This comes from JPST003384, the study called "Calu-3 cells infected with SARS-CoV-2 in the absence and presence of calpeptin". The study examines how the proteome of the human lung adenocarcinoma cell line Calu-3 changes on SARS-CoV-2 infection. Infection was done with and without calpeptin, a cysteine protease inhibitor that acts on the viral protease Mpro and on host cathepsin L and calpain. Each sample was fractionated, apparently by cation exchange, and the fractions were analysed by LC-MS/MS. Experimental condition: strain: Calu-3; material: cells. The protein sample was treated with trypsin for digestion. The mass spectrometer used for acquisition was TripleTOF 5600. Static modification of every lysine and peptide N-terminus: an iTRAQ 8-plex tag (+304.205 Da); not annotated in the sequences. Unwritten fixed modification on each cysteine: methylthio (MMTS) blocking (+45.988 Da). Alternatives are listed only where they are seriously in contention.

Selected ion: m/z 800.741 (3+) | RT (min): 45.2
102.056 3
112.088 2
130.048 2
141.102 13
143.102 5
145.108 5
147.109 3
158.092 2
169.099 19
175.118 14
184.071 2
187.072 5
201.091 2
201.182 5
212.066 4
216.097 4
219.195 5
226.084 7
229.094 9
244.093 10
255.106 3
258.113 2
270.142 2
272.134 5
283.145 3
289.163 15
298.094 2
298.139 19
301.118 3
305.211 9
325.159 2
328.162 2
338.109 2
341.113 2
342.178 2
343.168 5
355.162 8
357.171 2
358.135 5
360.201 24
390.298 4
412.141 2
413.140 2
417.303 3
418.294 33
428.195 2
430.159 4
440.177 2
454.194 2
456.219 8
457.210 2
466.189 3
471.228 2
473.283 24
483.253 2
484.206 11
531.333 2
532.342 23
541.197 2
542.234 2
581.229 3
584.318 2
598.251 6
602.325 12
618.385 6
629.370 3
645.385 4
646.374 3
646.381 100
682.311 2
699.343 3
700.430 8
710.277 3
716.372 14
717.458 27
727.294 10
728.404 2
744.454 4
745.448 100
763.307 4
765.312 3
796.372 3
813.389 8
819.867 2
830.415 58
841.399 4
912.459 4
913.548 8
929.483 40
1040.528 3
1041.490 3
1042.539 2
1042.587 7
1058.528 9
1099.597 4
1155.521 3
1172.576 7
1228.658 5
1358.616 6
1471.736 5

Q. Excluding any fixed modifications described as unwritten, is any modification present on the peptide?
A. No, none.

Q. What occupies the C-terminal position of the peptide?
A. That is arginine (R).

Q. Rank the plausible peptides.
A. INNVPAEGENEVNNELANR 0.99

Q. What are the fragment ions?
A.
175.118: y1
289.163: y2
360.201: y3
473.283: y4
602.325: y5
716.372: y6
830.415: y7
929.483: y8
1058.528: y9
1172.576: y10
1358.616: y12
418.294: b1
532.342: b2
646.381: b3
745.448: b4
913.548: b6
1042.587: b7
1099.597: b8
1228.658: b9
1471.736: b11
158.092: y1-NH3
272.134: y2-NH3
343.168: y3-NH3
584.318: y5-H2O
699.343: y6-NH3
813.389: y7-NH3
912.459: y8-NH3
1040.528: y9-H2O
1041.490: y9-NH3
1155.521: y10-NH3
819.867: y15-NH3^2
390.298: a1
618.385: a3
717.458: a4
141.102: internal PA-CO
169.099: internal PA
187.072: internal EG
216.097: internal EN-CO
226.084: internal EN-H2O
229.094: internal NN
244.093: internal EN
298.139: internal PAE
328.162: internal NNV
355.162: internal PAEG
358.135: internal NNE
430.159: internal EGEN
484.206: internal PAEGE
598.251: internal PAEGEN
102.056: imm(E)
112.088: imm(R-NH3)

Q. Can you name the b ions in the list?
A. b1, b2, b3, b4, b6, b7, b8, b9 and b11.

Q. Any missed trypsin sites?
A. No, none.